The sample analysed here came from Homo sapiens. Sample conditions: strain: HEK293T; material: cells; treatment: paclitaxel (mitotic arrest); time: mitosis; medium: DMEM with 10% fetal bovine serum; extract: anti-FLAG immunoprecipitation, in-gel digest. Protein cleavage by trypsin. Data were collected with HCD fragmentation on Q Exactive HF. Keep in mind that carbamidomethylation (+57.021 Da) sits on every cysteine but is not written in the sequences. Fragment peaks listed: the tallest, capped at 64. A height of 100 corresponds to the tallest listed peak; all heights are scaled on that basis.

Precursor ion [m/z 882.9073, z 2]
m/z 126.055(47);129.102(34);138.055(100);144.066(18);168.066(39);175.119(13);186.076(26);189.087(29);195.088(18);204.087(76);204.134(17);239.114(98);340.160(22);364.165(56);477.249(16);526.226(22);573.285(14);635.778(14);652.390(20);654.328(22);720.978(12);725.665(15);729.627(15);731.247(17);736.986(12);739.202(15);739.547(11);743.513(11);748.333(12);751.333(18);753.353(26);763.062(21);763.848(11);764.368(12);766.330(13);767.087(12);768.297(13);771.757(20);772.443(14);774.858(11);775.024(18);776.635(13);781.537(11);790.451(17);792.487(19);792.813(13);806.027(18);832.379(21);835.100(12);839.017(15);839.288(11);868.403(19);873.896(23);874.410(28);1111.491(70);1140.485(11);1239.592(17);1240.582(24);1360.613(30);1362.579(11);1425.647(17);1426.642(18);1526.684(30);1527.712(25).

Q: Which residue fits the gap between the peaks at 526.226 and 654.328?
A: The peaks are 128.102 apart, matching lysine (K) with residue mass 128.095.

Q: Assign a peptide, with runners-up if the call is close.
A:
  THTGEKPFTCEICGK	99%

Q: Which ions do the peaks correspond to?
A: 129.10 [y1-H2O], 204.13 [y2], 239.11 [b2], 340.16 [b3], 364.17 [y3], 477.25 [y4], 526.23 [b5], 635.78 [b11-H2O^2], 654.33 [b6], 748.33 [int PFTCEI], 763.85 [y13^2], 766.33 [y6], 832.38 [y14^2], 873.90 [parent-H2O^2], 1111.49 [y9], 1239.59 [y10], 1425.65 [y12], 1426.64 [y12 13C], 1526.68 [y13]

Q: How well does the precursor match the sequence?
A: Theoretical m/z 882.9058; mass error +1.7 ppm.

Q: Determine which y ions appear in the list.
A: y2, y3, y4, y6, y9, y10, y12, y13 and y14.

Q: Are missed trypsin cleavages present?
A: Missed cleavages: none.